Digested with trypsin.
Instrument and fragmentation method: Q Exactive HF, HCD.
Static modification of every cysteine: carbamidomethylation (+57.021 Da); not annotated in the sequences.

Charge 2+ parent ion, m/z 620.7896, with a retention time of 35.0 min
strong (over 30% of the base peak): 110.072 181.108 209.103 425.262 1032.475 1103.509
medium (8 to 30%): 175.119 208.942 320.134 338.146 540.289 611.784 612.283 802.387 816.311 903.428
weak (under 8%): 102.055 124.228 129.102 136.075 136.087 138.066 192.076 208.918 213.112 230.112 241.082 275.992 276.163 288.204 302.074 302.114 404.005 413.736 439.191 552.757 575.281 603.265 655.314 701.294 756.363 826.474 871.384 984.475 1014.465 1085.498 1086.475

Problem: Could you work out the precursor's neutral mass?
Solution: Multiplying (m/z − 1.00728) by 2 gives a neutral mass of 1239.565 Da.

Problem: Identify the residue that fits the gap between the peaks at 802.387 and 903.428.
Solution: The gap amounts to 101.041; the matching residue is threonine (T) at residue mass 101.048.

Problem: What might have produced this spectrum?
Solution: HAETFDDHLR
Est. probability: 0.99

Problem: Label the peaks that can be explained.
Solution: E immonium 102.055; H immonium 110.072; y1 175.119; a2 181.108; b2 209.103; y2 288.204; b3-H2O 320.134; b3 338.146; y3 425.262; b4 439.191; y4 540.289; p-H2O²⁺ 611.784; p-NH3²⁺ 612.283; y5 655.314; b6 701.294; y6 802.387; b7 816.311; y7 903.428; y8-H2O 1014.465; y8 1032.475; y9-H2O 1085.498; y9-NH3 1086.475; y9 1103.509

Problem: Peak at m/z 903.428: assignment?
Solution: You are looking at y7 at m/z 903.428, which corresponds to the last 7 residues (TFDDHLR), charge 1+.

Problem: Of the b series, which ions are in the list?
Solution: b2, b3, b4, b6 and b7.

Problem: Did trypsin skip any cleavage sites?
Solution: None.